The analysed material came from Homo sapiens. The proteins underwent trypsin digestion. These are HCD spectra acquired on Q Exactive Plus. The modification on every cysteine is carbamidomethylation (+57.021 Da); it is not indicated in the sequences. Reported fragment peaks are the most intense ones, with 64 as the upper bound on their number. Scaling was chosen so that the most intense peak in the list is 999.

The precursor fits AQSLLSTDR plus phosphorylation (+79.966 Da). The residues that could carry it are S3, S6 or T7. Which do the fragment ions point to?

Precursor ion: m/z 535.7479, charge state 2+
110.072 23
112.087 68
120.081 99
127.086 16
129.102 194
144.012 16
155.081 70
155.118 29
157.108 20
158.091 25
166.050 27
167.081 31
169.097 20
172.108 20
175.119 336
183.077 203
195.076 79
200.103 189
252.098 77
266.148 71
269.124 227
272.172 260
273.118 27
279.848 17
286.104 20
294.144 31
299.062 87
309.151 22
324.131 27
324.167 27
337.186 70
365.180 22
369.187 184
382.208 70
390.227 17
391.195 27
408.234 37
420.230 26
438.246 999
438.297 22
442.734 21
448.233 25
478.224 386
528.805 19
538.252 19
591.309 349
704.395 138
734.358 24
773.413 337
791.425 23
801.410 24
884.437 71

Localized to S3: AQS(+79.97)LLSTDR. Judged by y4 at 478.224, y5 at 591.309 and y6 at 704.395, the fit is to S3 and not to S6. Compatible with y4 at 478.224, y5 at 591.309 and y6 at 704.395: S3. Not compatible: T7.

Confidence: 99%
Fragment assignments:
- 175.119: y1
- 391.195: y3
- 478.224: y4
- 591.309: y5
- 704.395: y6
- 200.103: b2
- 157.108: y1-H2O
- 158.091: y1-NH3
- 273.118: y2-NH3
- 773.413: y7-H3PO4
- 183.077: b2-NH3
- 269.124: b3-H3PO4
- 382.208: b4-H3PO4
- 172.108: a2
- 112.087: immonium R-NH3